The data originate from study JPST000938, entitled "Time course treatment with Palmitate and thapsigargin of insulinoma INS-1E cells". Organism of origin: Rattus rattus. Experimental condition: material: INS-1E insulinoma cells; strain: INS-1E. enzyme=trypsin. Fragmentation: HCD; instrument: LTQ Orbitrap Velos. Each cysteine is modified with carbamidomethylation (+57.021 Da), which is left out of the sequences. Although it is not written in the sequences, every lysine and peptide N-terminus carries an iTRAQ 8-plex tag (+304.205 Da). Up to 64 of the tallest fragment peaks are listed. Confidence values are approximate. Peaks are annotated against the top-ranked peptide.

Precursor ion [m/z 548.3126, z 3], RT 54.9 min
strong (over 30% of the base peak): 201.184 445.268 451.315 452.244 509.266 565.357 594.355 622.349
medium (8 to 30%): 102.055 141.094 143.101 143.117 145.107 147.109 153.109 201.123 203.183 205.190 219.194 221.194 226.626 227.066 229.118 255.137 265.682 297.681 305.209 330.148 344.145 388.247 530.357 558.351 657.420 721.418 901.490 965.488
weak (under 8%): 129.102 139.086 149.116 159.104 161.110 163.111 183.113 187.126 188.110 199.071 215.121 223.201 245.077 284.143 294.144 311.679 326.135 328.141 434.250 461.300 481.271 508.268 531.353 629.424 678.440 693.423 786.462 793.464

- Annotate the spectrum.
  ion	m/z
imm E	102.055
whole tag	305.209
VED-H2O internal	326.135
VED internal	344.145
b2-CH4SO	445.268
y1	451.315
b1	452.244
a2	481.271
b2	509.266
b3-CH4SO	558.351
y2	565.357
a3	594.355
b3	622.349
b4-CH4SO	657.420
y3	678.440
a4	693.423
b4	721.418
b5-CH4SO	786.462
y4	793.464
b6-CH4SO	901.490
b6	965.488

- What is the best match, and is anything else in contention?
  M[Oxidation]GLVEDLNK (99%)

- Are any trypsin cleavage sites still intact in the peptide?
  Missed sites: 0.

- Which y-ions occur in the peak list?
  y1, y2, y3 and y4.